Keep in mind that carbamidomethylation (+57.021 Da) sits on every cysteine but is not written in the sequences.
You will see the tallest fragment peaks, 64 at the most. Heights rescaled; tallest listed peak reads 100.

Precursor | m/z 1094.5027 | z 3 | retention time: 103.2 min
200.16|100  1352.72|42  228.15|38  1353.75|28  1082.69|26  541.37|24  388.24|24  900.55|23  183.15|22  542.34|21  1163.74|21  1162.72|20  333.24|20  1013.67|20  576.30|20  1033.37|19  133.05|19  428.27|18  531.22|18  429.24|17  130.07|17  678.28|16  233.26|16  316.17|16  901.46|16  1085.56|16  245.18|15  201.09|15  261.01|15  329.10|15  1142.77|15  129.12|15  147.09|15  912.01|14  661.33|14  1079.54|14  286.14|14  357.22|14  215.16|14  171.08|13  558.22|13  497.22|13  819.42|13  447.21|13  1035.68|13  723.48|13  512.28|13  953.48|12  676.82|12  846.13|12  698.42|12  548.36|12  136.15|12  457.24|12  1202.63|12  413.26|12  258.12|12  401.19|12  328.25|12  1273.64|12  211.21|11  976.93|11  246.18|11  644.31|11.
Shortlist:
* NICTNDDGEVVLEAYTTLMGHEGDNSISVK, probability 90%
Modifications: only the fixed ones; Elemental formula: C136H217N37O53S2; Precursor error: -0.0 ppm; Cleavages seen: 12 of 29; Source protein: UPF0336 protein MSMEI_1304 (MSMEI_1304, I7FFY1); Protein's organism: Mycolicibacterium smegmatis; Residues the ladder does not order: N1-I2, T4-V10, A14-L18, H21-E22, G23-I27, S28-V29
Ion assignments:
200.16  a2+
228.15  b2+
1082.69  y20++
388.24  b3+
333.24  y3+
1033.37  y19++
428.27  y4-H2O+
130.07  y1-NH3+
316.17  y3-NH3+
1085.56  y10+
1142.77  y11+
129.12  y1-H2O+
147.09  y1+
912.01  y17++
819.42  y8+
136.15  imm. Y
1273.64  y12+
211.21  b2-NH3+
976.93  y18++

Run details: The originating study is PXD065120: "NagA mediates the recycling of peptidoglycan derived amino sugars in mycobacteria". Origin (species): Mycolicibacterium smegmatis. Sample details: material: whole cells; medium: Middlebrook 7H9; time: mid-exponential phase (OD600 0.8); genotype: nagA deletion mutant. Protein digestion was performed with trypsin. Spectra from Orbitrap Fusion. Expect fragment mass errors of up to 0.5 m/z.